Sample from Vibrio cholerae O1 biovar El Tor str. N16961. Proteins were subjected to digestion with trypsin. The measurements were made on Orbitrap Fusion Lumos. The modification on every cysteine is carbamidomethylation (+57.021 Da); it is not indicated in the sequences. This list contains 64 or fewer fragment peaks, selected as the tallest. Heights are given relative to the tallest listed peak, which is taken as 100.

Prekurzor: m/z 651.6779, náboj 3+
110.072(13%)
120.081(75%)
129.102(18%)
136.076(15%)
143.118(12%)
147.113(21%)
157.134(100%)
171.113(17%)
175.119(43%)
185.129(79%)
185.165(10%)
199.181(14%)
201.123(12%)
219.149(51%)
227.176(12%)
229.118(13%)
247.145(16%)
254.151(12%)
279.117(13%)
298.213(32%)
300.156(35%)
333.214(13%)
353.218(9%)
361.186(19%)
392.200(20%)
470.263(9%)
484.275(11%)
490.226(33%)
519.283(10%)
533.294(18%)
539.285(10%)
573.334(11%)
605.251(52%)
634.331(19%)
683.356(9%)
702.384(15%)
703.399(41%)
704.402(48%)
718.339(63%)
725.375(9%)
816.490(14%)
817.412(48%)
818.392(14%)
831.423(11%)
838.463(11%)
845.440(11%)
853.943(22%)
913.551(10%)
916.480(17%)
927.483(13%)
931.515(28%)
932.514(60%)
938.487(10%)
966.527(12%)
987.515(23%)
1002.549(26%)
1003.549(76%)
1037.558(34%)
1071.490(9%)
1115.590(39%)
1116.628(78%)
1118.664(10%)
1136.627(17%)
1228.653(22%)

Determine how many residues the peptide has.
17 residues long.

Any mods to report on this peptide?
No, none to report.

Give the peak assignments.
{"imm. H": 110.072, "imm. F": 120.081, "int(AV-CO)": 143.118, "int(AV)": 171.113, "y1": 175.119, "int(LD-CO)": 201.123, "a2": 219.149, "int(LD)": 229.118, "b2": 247.145, "b3": 361.186, "y4": 490.226, "b9++": 519.283, "y5": 605.251, "y12++": 683.356, "y6": 718.339, "b6": 725.375, "y7": 817.412, "b7": 838.463, "y15-NH3++": 845.440, "y15++": 853.943, "y8": 916.480, "y16++": 927.483, "b8": 966.527, "y9": 987.515, "b9": 1037.558, "y10": 1115.590, "b10": 1136.627, "y11": 1228.653}

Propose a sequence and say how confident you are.
* VFNLNHIQAVVLDEADR, probability 99%
Another precursor seems to contribute: AILADLGIAESVK [z=2] - y1 147.113, b2 185.129, b3 298.213, y3 333.214, y5 533.294, y7 703.399, y8 816.490, y9 931.515, y10 1002.549